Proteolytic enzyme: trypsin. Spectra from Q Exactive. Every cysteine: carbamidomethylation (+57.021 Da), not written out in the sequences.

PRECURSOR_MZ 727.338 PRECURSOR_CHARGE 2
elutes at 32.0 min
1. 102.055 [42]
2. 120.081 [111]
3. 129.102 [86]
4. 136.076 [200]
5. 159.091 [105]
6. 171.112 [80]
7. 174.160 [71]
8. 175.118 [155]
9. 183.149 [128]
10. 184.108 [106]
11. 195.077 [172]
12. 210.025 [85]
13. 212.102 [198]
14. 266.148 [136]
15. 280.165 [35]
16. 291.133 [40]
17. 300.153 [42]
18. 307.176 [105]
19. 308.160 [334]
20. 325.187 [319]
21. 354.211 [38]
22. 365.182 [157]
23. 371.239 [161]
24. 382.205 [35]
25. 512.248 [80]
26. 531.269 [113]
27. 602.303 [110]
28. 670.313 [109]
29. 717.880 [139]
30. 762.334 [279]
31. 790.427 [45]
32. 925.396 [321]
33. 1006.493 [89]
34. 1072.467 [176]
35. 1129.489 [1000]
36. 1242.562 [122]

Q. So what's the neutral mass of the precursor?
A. 1452.661 Da, calculated as (m/z − 1.00728) × 2.

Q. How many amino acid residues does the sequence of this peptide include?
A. The peptide is 12 residues long.

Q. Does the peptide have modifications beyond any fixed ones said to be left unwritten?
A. Modifications to report: none.

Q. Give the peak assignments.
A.
175.118 y1
371.239 y3
531.269 y4
602.303 y5
762.334 y6
925.396 y7
1072.467 y8
1129.489 y9
1242.562 y10
670.313 y11^2
212.102 b2
325.187 b3
382.205 b4
354.211 y3-17
195.077 b2-17
307.176 b3-18
308.160 b3-17
365.182 b4-17
512.248 b5-17
184.108 a2
171.112 int. IG
120.081 imm. F
136.076 imm. Y

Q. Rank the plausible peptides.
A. NPIGFYCACPVR (high, 99%)

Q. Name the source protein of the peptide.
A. DEAH-box RNA/DNA helicase, putative (BN1205_009850, B9QI34), residues 1560 to 1571.

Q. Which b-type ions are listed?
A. b2, b3 and b4.

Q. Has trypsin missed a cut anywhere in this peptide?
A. No.

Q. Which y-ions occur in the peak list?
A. y1, y3, y4, y5, y6, y7, y8, y9, y10 and y11.